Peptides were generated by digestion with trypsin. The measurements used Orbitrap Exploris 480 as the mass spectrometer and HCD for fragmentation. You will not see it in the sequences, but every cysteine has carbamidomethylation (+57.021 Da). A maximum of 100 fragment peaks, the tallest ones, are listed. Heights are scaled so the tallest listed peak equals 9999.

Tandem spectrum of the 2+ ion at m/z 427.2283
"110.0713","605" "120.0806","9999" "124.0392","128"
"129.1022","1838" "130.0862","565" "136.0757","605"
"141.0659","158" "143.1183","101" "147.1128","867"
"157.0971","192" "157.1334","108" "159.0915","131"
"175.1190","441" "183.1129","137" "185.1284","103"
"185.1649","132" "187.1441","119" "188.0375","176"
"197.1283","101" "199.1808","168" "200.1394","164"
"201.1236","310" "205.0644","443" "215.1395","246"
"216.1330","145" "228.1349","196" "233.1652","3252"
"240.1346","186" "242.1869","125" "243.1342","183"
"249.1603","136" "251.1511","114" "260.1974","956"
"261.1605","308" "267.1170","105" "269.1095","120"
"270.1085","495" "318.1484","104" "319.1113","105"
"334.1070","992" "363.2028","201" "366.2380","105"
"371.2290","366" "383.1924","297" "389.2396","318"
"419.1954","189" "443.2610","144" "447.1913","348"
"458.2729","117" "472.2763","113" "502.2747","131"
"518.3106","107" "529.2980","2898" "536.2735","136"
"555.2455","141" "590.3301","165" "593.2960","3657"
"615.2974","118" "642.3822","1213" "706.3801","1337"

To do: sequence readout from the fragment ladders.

The 2+ precursor ion, m/z 427.2283, has neutral mass 852.442 Da.

y ladder, starting at 19.018 for water plus a proton, read from the C-terminus:
y1 147.1128: +128.0950 = K
y2 260.1974: +113.0846 = L/I
y3 389.2396: +129.0422 = E
y4 536.2735: +147.0339 = M(+15.99)
y5 593.2960: +57.0225 = G
y6 706.3801: +113.0841 = L/I
Gap between the last y ion and the whole peptide (MH+): 147.07 = F

The spectrum matches FLGM(ox)ELK, whose calculated mass is 852.442 Da. Caveat: nothing in these steps tells L from I.

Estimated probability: 99%
Ions assigned: 120.0806 (Imm-F) | 129.1022 (y1-H2O+) | 130.0862 (y1-NH3+) | 147.1128 (y1+) | 205.0644 (int. GM(ox)) | 215.1395 (int. EL-CO) | 233.1652 (a2+) | 242.1869 (y2-H2O+) | 243.1342 (int. EL) | 260.1974 (y2+) | 261.1605 (b2+) | 318.1484 (int. LGM(ox)) | 334.1070 (int. GM(ox)E) | 371.2290 (y3-H2O+) | 389.2396 (y3+) | 447.1913 (int. LGM(ox)E) | 472.2763 (y4-CH4SO+) | 529.2980 (y5-CH4SO+) | 536.2735 (y4+) | 593.2960 (y5+) | 642.3822 (y6-CH4SO+) | 706.3801 (y6+)